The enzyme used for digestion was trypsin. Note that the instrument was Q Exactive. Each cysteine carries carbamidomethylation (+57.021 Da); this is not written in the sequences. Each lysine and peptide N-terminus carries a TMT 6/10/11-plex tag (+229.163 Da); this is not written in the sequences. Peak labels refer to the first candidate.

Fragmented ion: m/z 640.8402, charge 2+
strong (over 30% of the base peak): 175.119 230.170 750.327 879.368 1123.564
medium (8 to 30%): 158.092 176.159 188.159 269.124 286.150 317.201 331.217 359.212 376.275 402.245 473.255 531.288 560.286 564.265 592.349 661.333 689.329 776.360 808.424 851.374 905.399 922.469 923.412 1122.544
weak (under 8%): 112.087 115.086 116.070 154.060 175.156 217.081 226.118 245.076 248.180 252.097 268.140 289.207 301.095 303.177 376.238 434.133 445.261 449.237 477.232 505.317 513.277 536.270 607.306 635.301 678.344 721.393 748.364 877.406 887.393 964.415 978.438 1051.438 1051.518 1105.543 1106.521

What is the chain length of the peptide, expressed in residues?
7 amino acid residues.

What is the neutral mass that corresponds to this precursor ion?
1279.666 Da, i.e. (m/z − 1.00728) × 2.

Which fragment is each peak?
230.170 -> intact tag, 331.217 -> a1, 359.212 -> b1, 376.275 -> y1, 445.261 -> a2, 473.255 -> b2, 505.317 -> y2, 560.286 -> b3, 592.349 -> y3, 661.333 -> a4, 689.329 -> b4, 721.393 -> y4, 748.364 -> a5, 776.360 -> b5, 808.424 -> y5, 877.406 -> a6, 887.393 -> b6-H2O, 905.399 -> b6, 922.469 -> y6

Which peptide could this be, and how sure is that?
ENSESEK 0.99

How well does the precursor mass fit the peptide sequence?
Compared with the calculated m/z (640.8404), the error amounts to -0.2 ppm.

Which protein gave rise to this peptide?
Peptidyl-prolyl cis-trans isomerase G (PPIG, Q13427), residues 656 to 662.

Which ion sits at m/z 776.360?
That peak, m/z 776.360, is b5: the first 5 residues (ENSES), charge 1+.

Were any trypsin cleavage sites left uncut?
The peptide contains none.